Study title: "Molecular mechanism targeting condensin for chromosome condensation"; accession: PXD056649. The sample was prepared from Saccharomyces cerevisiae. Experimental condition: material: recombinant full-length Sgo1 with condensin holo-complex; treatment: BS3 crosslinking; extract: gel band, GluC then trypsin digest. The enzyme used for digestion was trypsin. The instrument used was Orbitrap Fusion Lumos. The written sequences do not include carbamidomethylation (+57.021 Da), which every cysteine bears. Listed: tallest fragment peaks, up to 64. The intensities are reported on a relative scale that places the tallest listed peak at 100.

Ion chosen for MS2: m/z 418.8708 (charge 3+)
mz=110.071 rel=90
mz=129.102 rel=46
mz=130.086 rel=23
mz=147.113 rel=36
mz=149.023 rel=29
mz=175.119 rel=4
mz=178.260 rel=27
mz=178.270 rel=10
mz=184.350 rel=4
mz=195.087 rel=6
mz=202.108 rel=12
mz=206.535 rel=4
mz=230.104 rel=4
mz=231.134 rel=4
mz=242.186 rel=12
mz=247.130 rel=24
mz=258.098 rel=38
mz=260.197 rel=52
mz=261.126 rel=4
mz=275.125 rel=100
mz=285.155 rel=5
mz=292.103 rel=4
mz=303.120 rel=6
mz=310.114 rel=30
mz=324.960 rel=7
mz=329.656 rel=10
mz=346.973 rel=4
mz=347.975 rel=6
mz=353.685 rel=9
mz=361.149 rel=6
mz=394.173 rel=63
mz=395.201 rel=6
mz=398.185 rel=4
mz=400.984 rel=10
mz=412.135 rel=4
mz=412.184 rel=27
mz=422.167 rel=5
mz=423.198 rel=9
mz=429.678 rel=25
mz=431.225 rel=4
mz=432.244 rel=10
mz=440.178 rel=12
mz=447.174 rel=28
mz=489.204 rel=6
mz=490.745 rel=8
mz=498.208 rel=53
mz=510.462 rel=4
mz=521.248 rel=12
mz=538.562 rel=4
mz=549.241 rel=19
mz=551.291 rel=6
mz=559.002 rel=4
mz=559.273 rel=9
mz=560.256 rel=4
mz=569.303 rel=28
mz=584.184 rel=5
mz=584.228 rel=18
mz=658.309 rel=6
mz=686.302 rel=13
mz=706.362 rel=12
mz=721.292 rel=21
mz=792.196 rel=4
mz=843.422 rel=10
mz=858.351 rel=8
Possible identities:
  HHHHHHGDLK [very strong]
Modifications: none; Formula: C54H75N23O13; Theoretical neutral mass: 1253.5915 Da; Mass error: -0.7 ppm; Share of listed intensity explained: 70%; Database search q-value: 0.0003; Protein match: Negative regulator of sporulation PMD1 (PMD1, P32634); Position in protein: 319-328; Species: Saccharomyces cerevisiae; Measured neutral mass: 1253.591 Da
Peak identities: 110.071 immonium H, 129.102 y1-H2O, 130.086 y1-NH3, 147.113 y1, 195.087 int HG, 242.186 y2-H2O, 247.130 a2, 260.197 y2, 275.125 b2, 285.155 y5++, 310.114 int HGD, 353.685 y6++, 394.173 b3-H2O, 412.184 b3, 423.198 int HGDL, 432.244 y4, 447.174 int HHGD, 489.204 b8-H2O++, 490.745 y8++, 498.208 b8++, 521.248 a4, 549.241 b4, 551.291 y5-H2O, 559.273 y9++, 569.303 y5, 658.309 a5, 686.302 b5, 706.362 y6, 843.422 y7